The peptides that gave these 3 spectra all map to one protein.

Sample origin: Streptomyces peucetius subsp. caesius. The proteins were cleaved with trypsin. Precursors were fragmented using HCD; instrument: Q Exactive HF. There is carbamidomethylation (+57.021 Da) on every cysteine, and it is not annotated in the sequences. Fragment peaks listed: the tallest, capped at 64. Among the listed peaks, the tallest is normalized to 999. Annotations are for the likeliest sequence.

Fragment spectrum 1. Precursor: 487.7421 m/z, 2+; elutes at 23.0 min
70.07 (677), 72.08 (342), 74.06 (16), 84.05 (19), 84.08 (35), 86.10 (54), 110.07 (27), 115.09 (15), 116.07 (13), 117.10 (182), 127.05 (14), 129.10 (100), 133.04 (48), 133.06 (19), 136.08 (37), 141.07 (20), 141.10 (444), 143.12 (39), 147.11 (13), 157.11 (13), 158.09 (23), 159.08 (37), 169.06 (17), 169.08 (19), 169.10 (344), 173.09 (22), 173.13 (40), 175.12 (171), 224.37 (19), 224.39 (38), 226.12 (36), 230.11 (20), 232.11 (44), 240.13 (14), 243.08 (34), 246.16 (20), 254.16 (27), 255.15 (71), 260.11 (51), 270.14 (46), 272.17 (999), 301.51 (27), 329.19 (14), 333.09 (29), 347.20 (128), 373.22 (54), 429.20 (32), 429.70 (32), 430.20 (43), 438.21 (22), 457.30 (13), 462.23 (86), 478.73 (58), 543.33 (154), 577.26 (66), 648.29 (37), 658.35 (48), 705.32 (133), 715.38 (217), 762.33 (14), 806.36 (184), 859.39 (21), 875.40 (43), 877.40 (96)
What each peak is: 175.12 (y1 +R), 272.17 (y2 +P), 373.22 (y3 +T), 543.33 (y5 +GL), 658.35 (y6 +D), 715.38 (y7 +G), 875.40 (y8 +C), 438.21 (y8++), 260.11 (b2 +VC), 157.11 (y1-H2O), 158.09 (y1-NH3), 254.16 (y2-H2O), 255.15 (y2-NH3), 429.20 (y8-H2O++), 429.70 (y8-NH3++), 232.11 (a2), 333.09 (internal CGD), 70.07 (immonium P), 72.08 (immonium V), 74.06 (immonium T), 86.10 (immonium L/I), 133.04 (immonium C(cam))
Peptide call: VCGDGLTPR
Certainty: 99%

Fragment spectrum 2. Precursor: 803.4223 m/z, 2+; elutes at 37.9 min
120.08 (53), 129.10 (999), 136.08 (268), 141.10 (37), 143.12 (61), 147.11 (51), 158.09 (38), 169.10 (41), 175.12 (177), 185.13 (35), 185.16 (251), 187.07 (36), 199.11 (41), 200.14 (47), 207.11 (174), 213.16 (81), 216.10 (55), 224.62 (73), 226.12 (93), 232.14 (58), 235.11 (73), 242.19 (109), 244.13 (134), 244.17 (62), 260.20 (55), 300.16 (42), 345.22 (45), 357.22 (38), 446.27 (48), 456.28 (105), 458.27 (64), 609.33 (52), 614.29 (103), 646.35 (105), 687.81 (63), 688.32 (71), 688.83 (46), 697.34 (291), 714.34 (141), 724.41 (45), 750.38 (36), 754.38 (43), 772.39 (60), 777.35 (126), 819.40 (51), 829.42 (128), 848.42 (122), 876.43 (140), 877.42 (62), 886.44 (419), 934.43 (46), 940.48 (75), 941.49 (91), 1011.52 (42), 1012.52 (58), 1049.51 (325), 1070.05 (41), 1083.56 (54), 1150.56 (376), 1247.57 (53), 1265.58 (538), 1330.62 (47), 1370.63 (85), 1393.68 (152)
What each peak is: 175.12 (y1 +R), 232.14 (y2 +G), 345.22 (y3 +L), 446.27 (y4 +T), 829.42 (y7 +GYY), 886.44 (y8 +G), 1049.51 (y9 +Y), 1150.56 (y10 +T), 1265.58 (y11 +D), 1393.68 (y12 +K), 697.34 (y12++), 213.16 (b2 +VL), 456.28 (b4 +KD), 158.09 (y1-NH3), 754.38 (y6-H2O), 1247.57 (y11-H2O), 688.83 (y12-NH3++), 185.16 (a2), 242.19 (internal LK), 244.13 (internal KD), 136.08 (immonium Y)
Peptide call: VLKDTYGGYYTLGR
Certainty: 99%

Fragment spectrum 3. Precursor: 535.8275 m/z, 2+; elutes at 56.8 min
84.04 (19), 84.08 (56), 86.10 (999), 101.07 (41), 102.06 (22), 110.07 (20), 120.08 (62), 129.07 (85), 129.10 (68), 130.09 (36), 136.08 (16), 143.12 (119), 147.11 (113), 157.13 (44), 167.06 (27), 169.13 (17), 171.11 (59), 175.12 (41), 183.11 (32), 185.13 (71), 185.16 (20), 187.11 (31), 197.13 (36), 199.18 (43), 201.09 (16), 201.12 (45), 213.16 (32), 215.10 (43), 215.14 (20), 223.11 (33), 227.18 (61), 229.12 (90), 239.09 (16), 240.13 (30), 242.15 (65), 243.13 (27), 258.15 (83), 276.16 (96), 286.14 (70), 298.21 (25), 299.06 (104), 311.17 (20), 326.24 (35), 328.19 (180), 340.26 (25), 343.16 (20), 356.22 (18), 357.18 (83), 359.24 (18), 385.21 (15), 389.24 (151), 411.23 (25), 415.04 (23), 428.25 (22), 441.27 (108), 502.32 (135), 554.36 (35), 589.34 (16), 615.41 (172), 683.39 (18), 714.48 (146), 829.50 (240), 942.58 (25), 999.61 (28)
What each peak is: 147.11 (y1 +K), 276.16 (y2 +E), 389.24 (y3 +L), 502.32 (y4 +L), 615.41 (y5 +L), 714.48 (y6 +V), 829.50 (y7 +D), 942.58 (y8 +L), 999.61 (y9 +G), 129.07 (b2 +AG), 242.15 (b3 +L), 357.18 (b4 +D), 129.10 (y1-H2O), 130.09 (y1-NH3), 258.15 (y2-H2O), 101.07 (a2), 143.12 (internal GL-CO), 171.11 (internal GL), 185.16 (internal VL-CO), 187.11 (internal DV-CO), 199.18 (internal LL-CO), 201.12 (internal LD-CO), 213.16 (internal VL), 215.10 (internal DV), 215.14 (internal LE-CO), 227.18 (internal LL), 229.12 (internal LD), 243.13 (internal LE), 286.14 (internal GLD), 326.24 (internal VLL), 328.19 (internal LDV), 340.26 (internal LLL), 356.22 (internal LLE), 385.21 (internal GLDV), 441.27 (internal LDVL), 84.04 (immonium E-H2O), 84.08 (immonium K-NH3), 86.10 (immonium L/I), 102.06 (immonium E)
Peptide call: AGLDVLLLEK
Certainty: 99%

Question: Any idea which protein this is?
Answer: Geranylgeranyl reductase family protein (OGH68_21175, A0ABY6I9P1).

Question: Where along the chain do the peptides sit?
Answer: AGLDVLLLEK (31-40), VCGDGLTPR (48-56), VLKDTYGGYYTLGR (356-369).

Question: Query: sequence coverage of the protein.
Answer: The protein has 428 residues and they cover 33 of them (8%).